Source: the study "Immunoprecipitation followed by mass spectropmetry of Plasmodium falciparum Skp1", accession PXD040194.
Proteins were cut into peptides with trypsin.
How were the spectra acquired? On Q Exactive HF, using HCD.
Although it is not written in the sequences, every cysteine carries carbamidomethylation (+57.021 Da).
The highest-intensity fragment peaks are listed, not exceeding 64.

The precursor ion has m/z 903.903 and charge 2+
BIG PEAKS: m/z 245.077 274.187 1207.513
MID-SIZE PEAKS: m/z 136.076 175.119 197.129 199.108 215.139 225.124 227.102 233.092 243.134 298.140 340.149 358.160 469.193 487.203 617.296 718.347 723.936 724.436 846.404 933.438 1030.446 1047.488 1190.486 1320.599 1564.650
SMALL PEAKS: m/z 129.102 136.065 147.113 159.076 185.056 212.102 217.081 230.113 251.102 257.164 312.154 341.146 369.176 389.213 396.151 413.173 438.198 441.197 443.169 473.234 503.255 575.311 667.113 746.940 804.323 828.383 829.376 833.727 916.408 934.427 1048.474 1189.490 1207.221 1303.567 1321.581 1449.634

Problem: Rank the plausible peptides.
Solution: EIDEICNSQTNNDVR (0.99)

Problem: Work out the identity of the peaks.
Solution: y10 1207.51; int(DE) 245.08; y2 274.19; y9 1047.49; a2 215.14; y8 933.44; b3-H2O 340.15; b4 487.20; y11 1320.60; y6 718.35; y1 175.12; b3 358.16; b10 1190.49; b2-H2O 225.12; y9-NH3 1030.45; y7 846.40; b4-H2O 469.19; y5 617.30; b2 243.13; y13 1564.65; int(QT) 230.11; int(QT-H2O) 212.10; y3 389.21; y7-NH3 829.38; y12 1449.63; y11-NH3 1303.57; int(DE-CO) 217.08; y4 503.26; y8-NH3 916.41; y2-NH3 257.16; y10-H2O 1189.49

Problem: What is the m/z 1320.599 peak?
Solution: That peak, m/z 1320.599, is y11: the last 11 residues (ICNSQTNNDVR), charge 1+.

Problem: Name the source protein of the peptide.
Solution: Ubiquitin carboxyl-terminal hydrolase UCH54 (UCH54, Q8IIJ6), residues 311 to 325.

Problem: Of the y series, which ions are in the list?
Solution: y1, y2, y3, y4, y5, y6, y7, y8, y9, y10, y11, y12 and y13.